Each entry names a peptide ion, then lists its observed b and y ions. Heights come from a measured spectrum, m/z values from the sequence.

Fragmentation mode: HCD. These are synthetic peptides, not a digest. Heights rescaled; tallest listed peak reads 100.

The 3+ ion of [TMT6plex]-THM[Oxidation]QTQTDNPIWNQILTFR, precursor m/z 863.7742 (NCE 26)
651.801 ... 100 b(9)^2
1077.584 ... 72 y(8)
700.327 ... 50 b(10)^2
891.505 ... 43 y(7)
594.779 ... 42 b(8)^2
644.364 ... 42 y(10)^2
756.869 ... 37 b(11)^2
423.235 ... 26 y(3)
536.319 ... 26 y(4)
1287.721 ... 23 y(10)
486.742 ... 20 b(6)^2
743.371 ... 19 b(4)
649.403 ... 17 y(5)
777.462 ... 15 y(6)
906.930 ... 14 b(13)^2
970.960 ... 14 b(14)^2
1302.595 ... 12 b(9)
422.713 ... 9 b(5)^2
537.266 ... 9 b(7)^2
1190.668 ... 9 y(9)
322.187 ... 8 y(2)
468.277 ... 8 b(2)
175.119 ... 7 y(1)
1188.552 ... 6 b(8)
1401.764 ... 6 y(11)
539.296 ... 5 y(8)^2
372.189 ... 4 b(4)^2
1027.502 ... 4 b(15)^2

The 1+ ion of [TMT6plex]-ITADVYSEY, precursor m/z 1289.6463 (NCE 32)
630.366 ... 100 b(4)
729.434 ... 30 b(5)
343.254 ... 22 b(1)
444.302 ... 16 b(2)
892.498 ... 15 b(6)
515.339 ... 10 b(3)
979.530 ... 7 b(7)
1108.572 ... 6 b(8)

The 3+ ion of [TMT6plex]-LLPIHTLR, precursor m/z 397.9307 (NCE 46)
343.254 ... 100 b(1)
456.338 ... 55 b(2)
175.119 ... 29 y(1)
389.251 ... 13 y(3)
526.310 ... 8 y(4)
288.203 ... 6 y(2)
553.391 ... 2 b(3)
263.658 ... 1 y(4)^2
639.394 ... 1 y(5)

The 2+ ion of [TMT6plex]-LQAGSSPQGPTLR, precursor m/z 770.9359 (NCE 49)
175.119 ... 100 y(1)
343.254 ... 94 b(1)
471.313 ... 73 b(2)
686.403 ... 34 b(5)
599.371 ... 31 b(4)
542.350 ... 25 b(3)
773.435 ... 20 b(6)
288.203 ... 19 y(2)
543.325 ... 19 y(5)
486.303 ... 16 y(4)
768.436 ... 15 y(7)
855.468 ... 4 y(8)
999.522 ... 4 y(10)
1070.559 ... 4 y(11)
384.722 ... 2 y(7)^2

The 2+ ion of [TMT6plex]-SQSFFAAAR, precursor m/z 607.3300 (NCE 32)
175.119 ... 100 y(1)
897.458 ... 77 y(8)
679.361 ... 60 b(4)
968.504 ... 50 b(7)
826.430 ... 47 b(5)
317.202 ... 30 b(1)
1039.541 ... 30 b(8)
449.233 ... 27 y(8)^2
532.293 ... 23 b(3)
445.261 ... 20 b(2)
769.399 ... 20 y(7)
388.230 ... 10 y(4)
535.299 ... 10 y(5)
682.367 ... 10 y(6)
246.156 ... 7 y(2)

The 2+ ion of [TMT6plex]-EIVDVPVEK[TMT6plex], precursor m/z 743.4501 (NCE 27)
701.440 ... 100 y(4)
686.392 ... 91 b(4)
785.461 ... 79 b(5)
800.508 ... 57 y(5)
472.297 ... 30 b(2)
359.213 ... 29 b(1)
571.365 ... 24 b(3)
376.276 ... 23 y(1)
915.535 ... 22 y(6)
1014.603 ... 19 y(7)
1127.687 ... 13 y(8)
505.318 ... 12 y(2)
1110.624 ... 8 b(8)
981.582 ... 4 b(7)
604.387 ... 2 y(3)
882.513 ... 2 b(6)

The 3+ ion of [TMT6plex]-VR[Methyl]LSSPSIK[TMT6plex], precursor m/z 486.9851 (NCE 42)
376.276 ... 100 y(1)
576.392 ... 56 y(3)
489.360 ... 41 y(2)
673.445 ... 32 y(4)
329.239 ... 23 b(1)
485.798 ... 21 b(7)^2
337.226 ... 18 y(4)^2
250.181 ... 15 b(2)^2
393.755 ... 11 b(5)^2
970.588 ... 11 b(7)
350.239 ... 7 b(4)^2
760.477 ... 6 y(5)
847.509 ... 6 y(6)
786.503 ... 5 b(5)
499.355 ... 3 b(2)
542.340 ... 3 b(8)^2
960.593 ... 3 y(7)
1083.672 ... 3 b(8)
306.723 ... 2 b(3)^2
442.282 ... 2 b(6)^2
699.471 ... 2 b(4)

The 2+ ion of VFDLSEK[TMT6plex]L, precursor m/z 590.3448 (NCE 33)
705.434 ... 100 y(4)
362.171 ... 70 b(3)
933.545 ... 62 y(6)
489.360 ... 30 y(2)
618.402 ... 29 y(3)
818.518 ... 28 y(5)
247.144 ... 24 b(2)
1080.614 ... 6 y(7)
132.102 ... 3 y(1)
467.276 ... 2 y(6)^2

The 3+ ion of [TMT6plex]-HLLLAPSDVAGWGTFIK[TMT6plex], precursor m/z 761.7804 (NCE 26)
794.497 ... 100 y(5)
538.819 ... 88 b(8)^2
777.518 ... 76 b(5)
652.382 ... 75 b(11)^2
489.360 ... 64 y(2)
588.353 ... 55 b(9)^2
376.276 ... 50 y(1)
636.428 ... 46 y(3)
623.871 ... 45 b(10)^2
737.476 ... 39 y(4)
773.933 ... 38 b(13)^2
1037.598 ... 32 y(7)
1303.757 ... 27 b(11)
745.422 ... 25 b(12)^2
706.481 ... 24 b(4)
1108.635 ... 16 y(8)
1246.736 ... 16 b(10)
824.456 ... 15 b(14)^2
980.577 ... 15 y(6)
1076.630 ... 12 b(8)
1175.699 ... 12 b(9)
753.911 ... 11 y(12)^2
593.397 ... 10 b(3)
490.792 ... 9 y(6)^2
389.263 ... 7 b(5)^2
353.744 ... 5 b(4)^2
480.313 ... 5 b(2)
481.305 ... 4 b(7)^2
519.303 ... 4 y(7)^2
554.821 ... 4 y(8)^2
897.991 ... 4 b(15)^2
367.229 ... 3 b(1)
954.533 ... 3 b(16)^2
437.789 ... 2 b(6)^2
789.430 ... 2 y(13)^2
961.603 ... 2 b(7)
1489.836 ... 2 b(12)
297.202 ... 1 b(3)^2
1207.704 ... 1 y(9)
1506.815 ... 1 y(12)

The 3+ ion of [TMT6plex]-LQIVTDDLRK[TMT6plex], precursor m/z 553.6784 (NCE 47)
323.234 ... 100 y(3)^2
471.313 ... 70 b(2)
376.276 ... 46 y(1)
343.254 ... 42 b(1)
584.397 ... 22 b(3)
380.748 ... 11 y(4)^2
645.461 ... 8 y(3)
683.465 ... 6 b(4)
266.692 ... 5 y(2)^2
1014.567 ... 4 b(7)
899.540 ... 3 b(6)
760.488 ... 2 y(4)
976.562 ... 2 y(6)
1075.631 ... 2 y(7)
594.861 ... 1 y(8)^2
658.890 ... 1 y(9)^2
784.513 ... 1 b(5)
1188.715 ... 1 y(8)

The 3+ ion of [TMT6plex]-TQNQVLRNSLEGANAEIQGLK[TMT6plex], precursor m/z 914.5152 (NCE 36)
978.011 ... 100 b(16)^2
376.276 ... 78 y(1)
546.381 ... 75 y(3)
674.440 ... 64 y(4)
877.971 ... 51 b(14)^2
756.920 ... 48 b(11)^2
787.524 ... 43 y(5)
1034.553 ... 30 b(17)^2
1229.705 ... 29 y(10)
800.446 ... 27 b(5)
1098.582 ... 25 b(18)^2
916.567 ... 24 y(6)
820.950 ... 23 b(13)^2
701.378 ... 22 b(4)
489.360 ... 20 y(2)
987.604 ... 20 y(7)
331.218 ... 19 b(1)
785.431 ... 19 b(12)^2
1127.093 ... 18 b(19)^2
1101.646 ... 14 y(8)
1183.635 ... 13 b(20)^2
535.319 ... 12 b(7)^2
635.857 ... 11 b(9)^2
692.399 ... 10 b(10)^2
573.319 ... 9 b(3)
971.550 ... 9 y(16)^2
1358.748 ... 9 y(11)
459.276 ... 8 b(2)
1021.084 ... 8 y(17)^2
1085.113 ... 8 y(18)^2
1206.164 ... 8 y(20)^2
592.341 ... 7 b(8)^2
1512.833 ... 7 b(11)
1270.707 ... 5 b(9)
1672.907 ... 5 y(14)
1955.014 ... 5 b(16)
1069.632 ... 4 b(7)
1142.135 ... 4 y(19)^2
1471.832 ... 4 y(12)
1383.791 ... 3 b(10)
1558.864 ... 3 y(13)
1640.892 ... 3 b(13)
245.184 ... 2 y(2)^2
1569.855 ... 2 b(12)
1754.935 ... 2 b(14)

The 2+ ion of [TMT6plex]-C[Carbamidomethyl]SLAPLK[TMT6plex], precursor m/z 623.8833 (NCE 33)
586.413 ... 100 y(3)
661.354 ... 74 b(4)
590.317 ... 45 b(3)
376.276 ... 41 y(1)
657.450 ... 37 y(4)
390.201 ... 36 b(1)
477.233 ... 25 b(2)
857.566 ... 14 y(6)
770.534 ... 7 y(5)
871.491 ... 6 b(6)
489.360 ... 4 y(2)
429.287 ... 3 y(6)^2
758.407 ... 2 b(5)

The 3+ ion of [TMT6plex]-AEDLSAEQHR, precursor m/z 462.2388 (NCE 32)
545.277 ... 100 b(3)
727.348 ... 43 y(6)
640.316 ... 32 y(5)
569.279 ... 30 y(4)
658.361 ... 28 b(4)
175.119 ... 20 y(1)
440.236 ... 20 y(3)
312.178 ... 12 y(2)
364.178 ... 12 y(6)^2
745.393 ... 12 b(5)
320.662 ... 10 y(5)^2
430.250 ... 9 b(2)
816.430 ... 7 b(6)
945.473 ... 3 b(7)
220.622 ... 2 y(3)^2
285.143 ... 2 y(4)^2
301.207 ... 2 b(1)
1073.531 ... 2 b(8)

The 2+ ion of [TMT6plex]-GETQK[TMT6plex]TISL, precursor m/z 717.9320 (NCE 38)
552.327 ... 100 b(6)^2
608.869 ... 71 b(7)^2
652.385 ... 50 b(8)^2
501.803 ... 36 b(5)^2
416.234 ... 22 b(2)
645.341 ... 17 b(4)
517.282 ... 11 b(3)
1019.630 ... 11 y(7)
790.524 ... 10 y(5)
287.192 ... 8 b(1)
918.582 ... 6 y(6)
1148.672 ... 5 y(8)
219.134 ... 4 y(2)
1002.598 ... 3 b(5)